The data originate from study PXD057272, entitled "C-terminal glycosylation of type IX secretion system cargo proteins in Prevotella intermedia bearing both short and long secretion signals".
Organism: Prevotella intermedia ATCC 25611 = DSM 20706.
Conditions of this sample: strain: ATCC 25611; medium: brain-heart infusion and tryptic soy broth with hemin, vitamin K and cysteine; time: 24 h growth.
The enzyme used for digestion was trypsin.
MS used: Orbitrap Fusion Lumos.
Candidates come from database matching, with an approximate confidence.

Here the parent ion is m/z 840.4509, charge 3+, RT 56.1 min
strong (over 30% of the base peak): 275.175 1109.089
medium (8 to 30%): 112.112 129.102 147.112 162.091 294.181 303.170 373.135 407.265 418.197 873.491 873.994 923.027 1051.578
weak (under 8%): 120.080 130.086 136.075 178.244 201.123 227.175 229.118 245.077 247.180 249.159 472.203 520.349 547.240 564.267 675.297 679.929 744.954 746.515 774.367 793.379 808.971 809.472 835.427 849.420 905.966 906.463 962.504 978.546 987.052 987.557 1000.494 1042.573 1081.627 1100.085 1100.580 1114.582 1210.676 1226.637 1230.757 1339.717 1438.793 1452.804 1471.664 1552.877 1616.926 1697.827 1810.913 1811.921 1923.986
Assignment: [Delta:H(2)C(2)]-YIDEQVEEEKNVRDILLLFK (prob. 0.85)
PTMs: an acetaldehyde adduct on the N-terminus
Monoisotopic mass: 2518.3319 Da
Backbone bonds with an ion: 13 of 19
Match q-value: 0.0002
Measured neutral mass: 2518.331 Da
Order not shown by the fragments: Y1-I2, N11-D14
What each peak is: 120.080 (Imm-F), 129.102 (y1-H2O), 130.086 (y1-NH3), 136.075 (Imm-Y), 147.112 (y1), 162.091 (a1), 201.123 (internal ID-CO), 227.175 (internal IL), 229.118 (internal ID), 245.077 (internal DE), 275.175 (a2), 294.181 (y2), 303.170 (b2), 373.135 (internal DEQ), 407.265 (y3), 418.197 (b3), 472.203 (internal DEQV), 520.349 (y4), 547.240 (b4), 675.297 (b5), 679.929 (y11++), 746.515 (y6), 774.367 (b6), 808.971 (y13++), 809.472 (y13++ isotope), 873.491 (y14++), 873.994 (y14++ isotope), 923.027 (y15++), 978.546 (y16-NH3++), 987.052 (y16++), 987.557 (y16++ isotope), 1000.494 (b16++), 1042.573 (y17-H2O++), 1051.578 (y17++), 1100.085 (y18-H2O++), 1100.580 (y18-NH3++), 1109.089 (y18++), 1230.757 (y10), 1616.926 (y13)